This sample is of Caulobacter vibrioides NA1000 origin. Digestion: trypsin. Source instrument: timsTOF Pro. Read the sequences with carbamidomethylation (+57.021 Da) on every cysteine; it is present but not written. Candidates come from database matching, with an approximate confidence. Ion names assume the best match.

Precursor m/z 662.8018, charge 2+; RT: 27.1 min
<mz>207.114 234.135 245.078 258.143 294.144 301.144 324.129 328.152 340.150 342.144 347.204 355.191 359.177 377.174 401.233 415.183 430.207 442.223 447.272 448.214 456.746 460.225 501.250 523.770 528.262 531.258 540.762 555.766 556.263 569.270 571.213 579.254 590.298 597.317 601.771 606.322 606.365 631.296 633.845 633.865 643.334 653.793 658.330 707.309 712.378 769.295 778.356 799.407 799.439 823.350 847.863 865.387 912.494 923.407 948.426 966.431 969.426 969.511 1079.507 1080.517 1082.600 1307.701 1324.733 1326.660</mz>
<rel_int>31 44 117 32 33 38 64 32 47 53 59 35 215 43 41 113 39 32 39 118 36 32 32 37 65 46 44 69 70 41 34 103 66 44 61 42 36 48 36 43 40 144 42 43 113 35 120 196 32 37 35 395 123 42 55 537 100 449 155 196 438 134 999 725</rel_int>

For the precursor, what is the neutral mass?
M = (m/z − 1.00728) × 2 = 1323.589 Da.

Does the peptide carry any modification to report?
Nope.

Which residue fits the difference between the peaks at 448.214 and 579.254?
A gap of 131.040 fits methionine (M), residue mass 131.040.

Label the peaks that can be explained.
- 342.144: b3-NH3
- 359.177: b3
- 377.174: y3
- 430.207: y4-H2O
- 448.214: y4
- 460.225: b4
- 531.258: y10-H2O++
- 579.254: y5
- 653.793: parent-H2O++
- 707.309: y6
- 778.356: y7
- 865.387: y8
- 948.426: b9
- 966.431: y9
- 1079.507: y10
- 1080.517: y10 M+1

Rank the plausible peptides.
NMLTSAQMASDR - 99%